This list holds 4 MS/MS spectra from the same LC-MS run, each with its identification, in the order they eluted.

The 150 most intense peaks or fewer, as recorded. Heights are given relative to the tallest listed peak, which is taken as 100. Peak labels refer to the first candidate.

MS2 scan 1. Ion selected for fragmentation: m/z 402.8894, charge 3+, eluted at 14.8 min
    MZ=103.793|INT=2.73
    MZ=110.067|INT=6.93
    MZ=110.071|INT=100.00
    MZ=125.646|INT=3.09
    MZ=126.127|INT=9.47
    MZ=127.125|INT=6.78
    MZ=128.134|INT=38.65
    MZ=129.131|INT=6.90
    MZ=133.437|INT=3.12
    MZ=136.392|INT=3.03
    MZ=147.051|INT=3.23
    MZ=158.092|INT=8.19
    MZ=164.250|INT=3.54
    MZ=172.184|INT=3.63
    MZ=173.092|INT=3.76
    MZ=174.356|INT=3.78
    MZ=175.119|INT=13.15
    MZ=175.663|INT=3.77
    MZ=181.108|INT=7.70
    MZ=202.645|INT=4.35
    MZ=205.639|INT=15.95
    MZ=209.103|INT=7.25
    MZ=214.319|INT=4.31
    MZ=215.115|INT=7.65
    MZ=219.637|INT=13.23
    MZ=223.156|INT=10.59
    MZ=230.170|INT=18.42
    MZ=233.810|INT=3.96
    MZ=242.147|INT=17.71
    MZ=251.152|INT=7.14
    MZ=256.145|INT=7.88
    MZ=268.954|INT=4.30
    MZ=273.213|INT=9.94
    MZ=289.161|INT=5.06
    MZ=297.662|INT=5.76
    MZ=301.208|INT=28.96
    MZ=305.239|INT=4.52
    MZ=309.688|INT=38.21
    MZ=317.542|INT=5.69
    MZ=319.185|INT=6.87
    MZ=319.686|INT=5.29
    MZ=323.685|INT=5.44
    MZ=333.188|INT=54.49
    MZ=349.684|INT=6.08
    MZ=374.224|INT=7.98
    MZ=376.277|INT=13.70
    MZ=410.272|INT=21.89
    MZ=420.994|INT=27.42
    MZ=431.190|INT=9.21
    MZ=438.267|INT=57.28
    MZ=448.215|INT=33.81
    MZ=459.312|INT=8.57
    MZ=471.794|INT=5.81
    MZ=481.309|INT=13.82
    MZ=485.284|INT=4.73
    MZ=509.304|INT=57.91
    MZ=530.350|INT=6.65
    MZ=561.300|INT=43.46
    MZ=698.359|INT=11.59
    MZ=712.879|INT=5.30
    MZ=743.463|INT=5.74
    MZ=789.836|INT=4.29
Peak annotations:
110.07	imm H
126.13	tag reporter
127.13	tag reporter
128.13	tag reporter
129.13	tag reporter
158.09	y1-17
175.12	y1
181.11	int(HA-28)
209.10	int(HA)
215.12	y2-17
219.64	b2^2+
223.16	int(HL-28)
230.17	intact tag
251.15	int(HL)
273.21	a1
301.21	b1
323.69	b4^2+
333.19	y3
349.68	y6^2+
410.27	a2
431.19	y4-17
438.27	b2
448.22	y4
481.31	a3
509.30	b3
561.30	y5
698.36	y6
Possible peptides:
  (+229.16)-AHAHLDTGR	0.99
Error: -0.4 ppm
Measured neutral mass: 1205.646 Da

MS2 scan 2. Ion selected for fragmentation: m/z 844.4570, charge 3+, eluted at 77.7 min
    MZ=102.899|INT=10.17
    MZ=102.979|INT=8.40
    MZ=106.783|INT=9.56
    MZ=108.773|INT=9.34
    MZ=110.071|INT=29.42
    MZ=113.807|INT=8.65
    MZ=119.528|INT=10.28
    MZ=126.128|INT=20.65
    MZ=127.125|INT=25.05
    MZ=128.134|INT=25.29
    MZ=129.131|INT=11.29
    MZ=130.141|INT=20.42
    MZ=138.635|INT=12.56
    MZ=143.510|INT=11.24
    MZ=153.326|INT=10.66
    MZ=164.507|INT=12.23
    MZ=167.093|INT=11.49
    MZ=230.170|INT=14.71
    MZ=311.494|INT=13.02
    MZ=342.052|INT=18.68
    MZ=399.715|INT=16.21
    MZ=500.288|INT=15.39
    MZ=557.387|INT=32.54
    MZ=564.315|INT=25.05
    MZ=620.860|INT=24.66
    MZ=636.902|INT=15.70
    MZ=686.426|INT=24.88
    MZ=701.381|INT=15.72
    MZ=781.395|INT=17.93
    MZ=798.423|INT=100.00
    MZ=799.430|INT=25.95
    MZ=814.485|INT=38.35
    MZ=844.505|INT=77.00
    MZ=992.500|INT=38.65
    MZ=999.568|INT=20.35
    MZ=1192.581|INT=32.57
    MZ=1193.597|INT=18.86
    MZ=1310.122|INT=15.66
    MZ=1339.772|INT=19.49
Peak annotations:
110.07	imm H
126.13	tag reporter
127.13	tag reporter
128.13	tag reporter
129.13	tag reporter
130.14	tag reporter
230.17	intact tag
399.72	y9^2+
557.39	b3
686.43	b4
781.40	y9-17
798.42	y9
799.43	y9 isotope
814.49	b5
992.50	y11
999.57	b7
1192.58	y13
1339.77	b10
Possible peptides:
  (+229.16)-LTLEQGQQLVAEGHPGAGQAAAR	0.90
Error: +1.5 ppm
Measured neutral mass: 2530.349 Da

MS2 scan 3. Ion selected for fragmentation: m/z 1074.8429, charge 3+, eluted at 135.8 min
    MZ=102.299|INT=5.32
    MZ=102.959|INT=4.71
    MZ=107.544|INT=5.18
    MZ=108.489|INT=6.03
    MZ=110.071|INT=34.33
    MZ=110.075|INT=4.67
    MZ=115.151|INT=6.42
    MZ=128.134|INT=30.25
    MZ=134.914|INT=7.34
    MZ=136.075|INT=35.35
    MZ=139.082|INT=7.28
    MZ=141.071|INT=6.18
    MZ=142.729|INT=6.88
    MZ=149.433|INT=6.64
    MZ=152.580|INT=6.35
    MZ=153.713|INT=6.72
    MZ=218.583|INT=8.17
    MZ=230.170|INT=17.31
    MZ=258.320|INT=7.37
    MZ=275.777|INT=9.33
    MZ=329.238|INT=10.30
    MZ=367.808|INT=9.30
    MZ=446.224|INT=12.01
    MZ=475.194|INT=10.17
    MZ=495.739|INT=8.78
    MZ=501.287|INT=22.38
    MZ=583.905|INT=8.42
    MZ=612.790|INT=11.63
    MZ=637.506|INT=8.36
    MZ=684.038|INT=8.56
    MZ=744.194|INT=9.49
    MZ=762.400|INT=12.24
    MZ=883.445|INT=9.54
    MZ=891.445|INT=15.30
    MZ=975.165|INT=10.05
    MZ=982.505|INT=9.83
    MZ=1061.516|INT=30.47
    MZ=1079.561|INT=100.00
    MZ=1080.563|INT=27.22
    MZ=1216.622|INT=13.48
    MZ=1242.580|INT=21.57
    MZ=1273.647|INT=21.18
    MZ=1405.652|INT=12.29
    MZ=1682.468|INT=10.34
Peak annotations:
110.07	imm H
128.13	tag reporter
136.08	imm Y
230.17	intact tag
329.24	b1
501.29	b3
762.40	b5
883.45	y7
891.45	b6
982.51	y8
1061.52	b8-18
1079.56	y9
1080.56	y9 isotope
1216.62	y10
1242.58	b9
1273.65	y11
1405.65	b10
Possible peptides:
  (+229.16)-VGDFNESTYYMEGNLGHPVFQTQFGR	0.90
Error: -0.3 ppm
Measured neutral mass: 3221.507 Da

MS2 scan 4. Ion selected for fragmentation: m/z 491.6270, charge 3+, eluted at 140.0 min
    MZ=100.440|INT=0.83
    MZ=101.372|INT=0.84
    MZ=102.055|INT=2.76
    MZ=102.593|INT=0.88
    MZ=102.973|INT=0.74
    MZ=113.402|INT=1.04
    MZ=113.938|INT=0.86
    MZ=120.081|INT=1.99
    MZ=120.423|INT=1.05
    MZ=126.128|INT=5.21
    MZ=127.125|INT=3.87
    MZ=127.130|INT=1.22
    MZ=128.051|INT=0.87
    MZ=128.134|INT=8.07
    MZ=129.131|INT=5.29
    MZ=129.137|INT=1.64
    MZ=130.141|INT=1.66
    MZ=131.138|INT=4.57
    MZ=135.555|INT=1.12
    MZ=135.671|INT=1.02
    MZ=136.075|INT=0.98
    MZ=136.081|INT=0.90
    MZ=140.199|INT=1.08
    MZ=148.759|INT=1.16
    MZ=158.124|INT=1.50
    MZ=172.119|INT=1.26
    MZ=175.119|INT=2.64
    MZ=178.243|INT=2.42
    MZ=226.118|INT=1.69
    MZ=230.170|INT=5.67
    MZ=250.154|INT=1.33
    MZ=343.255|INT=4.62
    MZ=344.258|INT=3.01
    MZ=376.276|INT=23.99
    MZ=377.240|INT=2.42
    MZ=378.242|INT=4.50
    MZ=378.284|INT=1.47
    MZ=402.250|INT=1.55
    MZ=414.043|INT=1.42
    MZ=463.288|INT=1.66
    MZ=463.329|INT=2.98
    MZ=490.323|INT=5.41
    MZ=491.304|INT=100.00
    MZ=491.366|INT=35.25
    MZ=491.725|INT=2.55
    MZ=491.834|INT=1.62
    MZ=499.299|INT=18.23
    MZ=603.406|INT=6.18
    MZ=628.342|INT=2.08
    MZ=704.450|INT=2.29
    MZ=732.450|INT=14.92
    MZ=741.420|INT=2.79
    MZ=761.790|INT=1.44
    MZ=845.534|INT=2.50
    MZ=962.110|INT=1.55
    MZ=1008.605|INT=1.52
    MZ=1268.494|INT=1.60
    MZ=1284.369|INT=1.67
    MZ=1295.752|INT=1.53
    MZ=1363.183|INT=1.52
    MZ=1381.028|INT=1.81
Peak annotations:
102.06	imm E
120.08	imm F
126.13	tag reporter
127.13	tag reporter
127.13	tag reporter
128.13	tag reporter
129.13	tag reporter
129.14	tag reporter
130.14	tag reporter
131.14	tag reporter
175.12	y1
226.12	int(PQ)
230.17	intact tag
250.15	y4^2+
343.26	b1
402.25	y3
499.30	y4
603.41	b3
628.34	y5
732.45	b4
741.42	y6
845.53	b5
Possible peptides:
  (+229.16)-LFLELEPQVR	0.99
Error: -0.7 ppm
Measured neutral mass: 1471.859 Da

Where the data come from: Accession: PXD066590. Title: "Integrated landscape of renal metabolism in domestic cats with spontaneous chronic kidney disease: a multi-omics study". Sample species: Felis catus. Recorded for this sample: material: kidney medulla. The proteins were cleaved with trypsin. Analysis was carried out on Orbitrap Fusion Lumos.